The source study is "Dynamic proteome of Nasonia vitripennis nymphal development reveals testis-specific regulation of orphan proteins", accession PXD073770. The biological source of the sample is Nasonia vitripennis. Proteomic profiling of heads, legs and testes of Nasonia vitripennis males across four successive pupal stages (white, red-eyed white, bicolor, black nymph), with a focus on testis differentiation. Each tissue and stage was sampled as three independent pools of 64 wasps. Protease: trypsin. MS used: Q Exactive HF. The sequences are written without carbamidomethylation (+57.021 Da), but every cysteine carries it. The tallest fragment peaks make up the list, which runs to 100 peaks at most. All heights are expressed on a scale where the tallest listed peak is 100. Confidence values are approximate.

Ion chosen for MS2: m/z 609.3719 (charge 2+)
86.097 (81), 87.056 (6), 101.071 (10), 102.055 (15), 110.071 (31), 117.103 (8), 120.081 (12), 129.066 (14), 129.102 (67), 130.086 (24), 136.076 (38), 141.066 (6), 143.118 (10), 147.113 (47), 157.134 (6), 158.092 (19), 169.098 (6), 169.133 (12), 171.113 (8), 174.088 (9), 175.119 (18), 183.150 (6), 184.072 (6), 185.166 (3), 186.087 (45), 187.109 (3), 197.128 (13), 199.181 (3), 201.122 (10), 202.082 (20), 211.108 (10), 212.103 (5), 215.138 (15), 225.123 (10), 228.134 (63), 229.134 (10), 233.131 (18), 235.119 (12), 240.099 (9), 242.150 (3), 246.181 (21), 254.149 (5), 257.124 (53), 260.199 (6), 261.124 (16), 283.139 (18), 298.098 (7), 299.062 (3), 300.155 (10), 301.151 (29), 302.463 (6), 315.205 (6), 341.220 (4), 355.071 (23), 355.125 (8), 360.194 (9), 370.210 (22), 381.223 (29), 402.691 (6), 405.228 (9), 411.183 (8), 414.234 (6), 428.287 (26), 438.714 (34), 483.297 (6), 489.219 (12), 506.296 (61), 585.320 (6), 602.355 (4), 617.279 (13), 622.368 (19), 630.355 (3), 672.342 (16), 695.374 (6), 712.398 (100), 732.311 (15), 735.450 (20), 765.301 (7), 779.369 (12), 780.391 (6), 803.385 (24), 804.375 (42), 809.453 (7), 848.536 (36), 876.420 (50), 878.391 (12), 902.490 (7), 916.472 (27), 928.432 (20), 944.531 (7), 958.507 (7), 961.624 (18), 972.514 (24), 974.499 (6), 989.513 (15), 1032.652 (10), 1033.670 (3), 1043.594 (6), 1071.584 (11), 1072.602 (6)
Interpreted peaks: [(147.113, "y1 +K"), (260.199, "y2 +L"), (428.287, "y4 +PA"), (622.368, "y6 +GH"), (735.450, "y7 +I"), (848.536, "y8 +I"), (961.624, "y9 +I"), (1032.652, "y10 +A"), (186.087, "b2 +NA"), (257.124, "b3 +A"), (370.210, "b4 +I"), (483.297, "b5 +I"), (129.102, "y1-H2O"), (130.086, "y1-NH3"), (240.099, "b3-NH3"), (87.056, "a1"), (158.092, "a2"), (229.134, "a3"), (86.097, "immonium L/I"), (110.071, "immonium H")]
Likeliest peptide: NAAIIIGHPALK
Conf.: 0.99
Modifications: none
Elemental formula: C56H96N16O14
Monoisotopic mass: 1216.7292 Da
Error: +0.0 ppm
Explained intensity: 32%
Bond coverage: 8 of 11
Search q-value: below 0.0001
Protein's organism: Nasonia vitripennis
Observed mass: 1216.729 Da
Residues whose order the peaks leave open: N1-A2, G7-H8, P9-A10
Another precursor seems to contribute: NSVIMSGFPHK (2+, m/z 608.81): b2 202.082, b3 301.151, y3 381.223, b4 414.234, y6 672.342, y7 803.385, y8 916.472